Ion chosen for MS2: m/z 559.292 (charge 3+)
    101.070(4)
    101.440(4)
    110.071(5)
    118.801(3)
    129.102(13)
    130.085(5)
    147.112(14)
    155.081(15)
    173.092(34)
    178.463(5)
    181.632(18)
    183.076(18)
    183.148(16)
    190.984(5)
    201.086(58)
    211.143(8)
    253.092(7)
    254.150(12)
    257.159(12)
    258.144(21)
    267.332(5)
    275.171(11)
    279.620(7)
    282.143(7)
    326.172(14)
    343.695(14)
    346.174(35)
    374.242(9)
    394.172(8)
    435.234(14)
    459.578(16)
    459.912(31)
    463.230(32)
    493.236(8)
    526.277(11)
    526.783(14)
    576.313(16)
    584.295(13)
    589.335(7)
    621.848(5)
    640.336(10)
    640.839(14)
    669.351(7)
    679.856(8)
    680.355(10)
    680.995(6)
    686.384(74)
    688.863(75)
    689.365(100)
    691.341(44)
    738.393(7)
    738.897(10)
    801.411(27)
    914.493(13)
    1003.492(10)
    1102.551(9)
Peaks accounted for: [(147.11, "y1"), (275.17, "y2"), (374.24, "y3"), (589.34, "y5"), (686.38, "y6"), (343.70, "y6^2+"), (801.41, "y7"), (914.49, "y8"), (526.28, "y9^2+"), (640.34, "y11^2+"), (688.86, "y12^2+"), (459.58, "y12^3+"), (738.39, "y13^2+"), (201.09, "b2"), (129.10, "y1-H2O"), (130.09, "y1-NH3"), (257.16, "y2-H2O"), (258.14, "y2-NH3"), (669.35, "y6-NH3"), (679.86, "y12-H2O^2+"), (680.36, "y12-NH3^2+"), (183.08, "b2-H2O"), (282.14, "b3-H2O"), (173.09, "a2"), (183.15, "int PL-CO"), (211.14, "int PL"), (253.09, "int DH"), (326.17, "int PLD"), (463.23, "int PLDH"), (576.31, "int PLDHI"), (691.34, "int PLDHID"), (101.07, "imm. Q"), (110.07, "imm. H"), (640.84, "y11^2+ isotope"), (689.37, "y12^2+ isotope"), (738.90, "y13^2+ isotope")]
Plausible peptides:
1) EAVPLDHIDPSQVQK | high
Modifications: none
Elemental formula: C73H118N20O25
Theoretical neutral mass: 1674.8577 Da
Source protein: ATP synthase subunit delta', mitochondrial (At5g47030, Q96252)
Measured neutral mass: 1674.854 Da

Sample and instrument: Sample: Arabidopsis thaliana. Recorded for this sample: genotype: DCS2 overexpression (YFP tag); treatment: immunoprecipitation bait DCS2 (YFP tag). Cleavage enzyme: trypsin. Instrument used: Orbitrap Fusion. Fragmentation used: HCD.